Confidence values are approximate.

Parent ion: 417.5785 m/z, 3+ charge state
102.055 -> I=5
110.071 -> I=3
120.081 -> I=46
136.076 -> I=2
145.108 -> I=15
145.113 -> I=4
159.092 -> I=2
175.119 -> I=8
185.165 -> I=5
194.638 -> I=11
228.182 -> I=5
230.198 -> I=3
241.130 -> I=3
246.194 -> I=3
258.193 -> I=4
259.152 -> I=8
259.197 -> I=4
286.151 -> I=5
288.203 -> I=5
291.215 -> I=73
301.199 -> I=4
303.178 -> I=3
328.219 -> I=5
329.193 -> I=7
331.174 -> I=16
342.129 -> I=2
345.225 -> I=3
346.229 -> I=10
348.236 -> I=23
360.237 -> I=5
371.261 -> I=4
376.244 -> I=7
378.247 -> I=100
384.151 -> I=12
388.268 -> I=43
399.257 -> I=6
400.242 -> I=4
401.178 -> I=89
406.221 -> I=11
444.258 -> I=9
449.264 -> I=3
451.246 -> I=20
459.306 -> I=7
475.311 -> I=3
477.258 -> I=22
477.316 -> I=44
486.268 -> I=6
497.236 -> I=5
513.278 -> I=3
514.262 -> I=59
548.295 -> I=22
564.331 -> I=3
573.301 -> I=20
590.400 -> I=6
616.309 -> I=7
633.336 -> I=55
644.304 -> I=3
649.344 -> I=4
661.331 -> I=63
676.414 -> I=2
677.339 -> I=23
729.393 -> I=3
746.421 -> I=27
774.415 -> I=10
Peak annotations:
291.215 y_1
378.247 y_2
477.316 y_3
590.400 y_4
286.151 b_2
401.178 b_3
514.262 b_4
661.331 b_5
774.415 b_6
360.237 y_2-H2O
459.306 y_3-H2O
384.151 b_3-NH3
497.236 b_4-NH3
644.304 b_5-NH3
486.268 a_4
633.336 a_5
746.421 a_6
102.055 imm E
120.081 imm F
145.108 whole tag
Suggested sequence: REDLFIVSK[+144.1021] (99%)
Theoretical neutral mass: 1249.7152 Da; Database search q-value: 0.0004; Observed mass: 1249.714 Da

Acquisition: The sample under study is from Mus musculus. Sample conditions: material: sperm; itraq mix: Cmtm4 knockout and wild type. The sample was digested using trypsin. MS used: Q Exactive.